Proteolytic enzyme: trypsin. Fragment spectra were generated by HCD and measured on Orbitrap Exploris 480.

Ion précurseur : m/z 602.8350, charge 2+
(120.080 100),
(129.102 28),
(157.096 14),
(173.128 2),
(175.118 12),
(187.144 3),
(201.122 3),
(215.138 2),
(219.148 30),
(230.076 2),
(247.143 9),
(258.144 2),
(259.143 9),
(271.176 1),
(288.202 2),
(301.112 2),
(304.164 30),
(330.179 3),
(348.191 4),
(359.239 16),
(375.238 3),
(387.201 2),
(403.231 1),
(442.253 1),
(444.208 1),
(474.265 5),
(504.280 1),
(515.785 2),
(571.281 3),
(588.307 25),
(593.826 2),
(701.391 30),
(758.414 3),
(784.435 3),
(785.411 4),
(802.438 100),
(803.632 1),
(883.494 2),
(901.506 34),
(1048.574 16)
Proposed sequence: GVFVTLNDALR - 0.99
Monoisotopic mass: 1203.6612 Da | Mass error: -4.7 ppm | Explained intensity: 97% | Bonds covered: 9 of 10 | Precursor neutral mass: 1203.655 Da | Stretches of unproven order: G1-V2
Assigned peaks: {"120.08": "immonium F", "129.10": "a2+", "157.10": "b2+", "173.13": "int. VT-CO", "175.12": "y1+", "187.14": "int. TL-CO", "201.12": "int. VT", "215.14": "int. TL", "219.15": "int. VF-CO", "230.08": "int. ND", "247.14": "int. VF", "271.18": "y2-NH3+", "288.20": "y2+", "301.11": "int. NDA", "304.16": "b3+", "330.18": "int. FVT-H2O", "348.19": "int. FVT", "359.24": "y3+", "375.24": "a4+", "403.23": "b4+", "442.25": "y8-H2O++", "444.21": "int. TLND", "474.27": "y4+", "504.28": "b5+", "515.79": "y9-H2O++", "571.28": "y5-NH3+", "588.31": "y5+", "593.83": "p-H2O++", "701.39": "y6+", "784.44": "y7-H2O+", "785.41": "y7-NH3+", "802.44": "y7+", "883.49": "y8-H2O+", "901.51": "y8+", "1048.57": "y9+"}